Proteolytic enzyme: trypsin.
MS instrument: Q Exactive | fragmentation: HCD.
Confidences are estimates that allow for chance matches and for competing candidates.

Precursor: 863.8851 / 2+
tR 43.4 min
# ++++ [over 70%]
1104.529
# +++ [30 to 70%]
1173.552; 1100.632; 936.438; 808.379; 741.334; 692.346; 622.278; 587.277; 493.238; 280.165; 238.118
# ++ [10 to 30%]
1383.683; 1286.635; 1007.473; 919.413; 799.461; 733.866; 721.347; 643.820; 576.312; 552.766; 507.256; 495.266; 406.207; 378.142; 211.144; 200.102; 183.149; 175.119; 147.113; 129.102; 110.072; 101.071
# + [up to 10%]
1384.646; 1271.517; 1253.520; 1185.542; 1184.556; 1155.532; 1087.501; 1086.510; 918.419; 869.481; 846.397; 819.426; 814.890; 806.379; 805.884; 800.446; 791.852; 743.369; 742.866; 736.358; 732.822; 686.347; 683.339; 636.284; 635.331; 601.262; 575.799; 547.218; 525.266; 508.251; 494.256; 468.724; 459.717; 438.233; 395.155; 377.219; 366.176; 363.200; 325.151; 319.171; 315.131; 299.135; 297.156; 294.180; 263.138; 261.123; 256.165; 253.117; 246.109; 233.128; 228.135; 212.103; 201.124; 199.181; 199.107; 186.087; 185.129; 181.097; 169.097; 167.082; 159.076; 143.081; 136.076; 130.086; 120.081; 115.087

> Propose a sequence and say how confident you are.
SGTPLS[+79.9663]PAQSVESSGSR 0.99

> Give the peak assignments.
| m/z | ion |
|---|---|
| 101.071 | immonium Q |
| 159.076 | internal-GT |
| 169.097 | internal-PA |
| 175.119 | y1 |
| 181.097 | internal-TP-H2O |
| 183.149 | internal-PL-CO |
| 199.107 | internal-TP |
| 200.102 | internal-AQ |
| 211.144 | internal-PL |
| 246.109 | b3 |
| 297.156 | internal-PAQ |
| 319.171 | y3 |
| 325.151 | b4-H2O |
| 378.142 | internal-PLS[+79.9663] |
| 406.207 | y4 |
| 438.233 | b5-H2O |
| 459.717 | y9-H2O^2 |
| 468.724 | y9^2 |
| 493.238 | y5 |
| 525.266 | b6-H3PO4 |
| 552.766 | y11^2 |
| 587.277 | y12-H3PO4^2 |
| 622.278 | y6 |
| 643.820 | y13-H3PO4^2 |
| 692.346 | y14-H3PO4^2 |
| 721.347 | y7 |
| 732.822 | y14-NH3^2 |
| 741.334 | y14^2 |
| 742.866 | y15-H3PO4^2 |
| 743.369 | y15-H3PO4^2 13C |
| 791.852 | y15^2 |
| 808.379 | y8 |
| 814.890 | precursor-H3PO4^2 |
| 918.419 | y9-H2O |
| 919.413 | y9-NH3 |
| 936.438 | y9 |
| 1007.473 | y10 |
| 1086.510 | y11-H2O |
| 1104.529 | y11 |
| 1173.552 | y12-H3PO4 |
| 1253.520 | y12-H2O |
| 1271.517 | y12 |
| 1286.635 | y13-H3PO4 |
| 1383.683 | y14-H3PO4 |

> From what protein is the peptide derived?
LD24714p (Prp40, Q9VQK5), residues 762 to 778.

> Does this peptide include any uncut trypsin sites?
There are none.

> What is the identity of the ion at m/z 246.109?
m/z: 246.109 | Ion: b3 | Description: the first 3 residues (SGT), charge 1+

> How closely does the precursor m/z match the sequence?
We calculate m/z 863.8858, so the error is -0.8 ppm.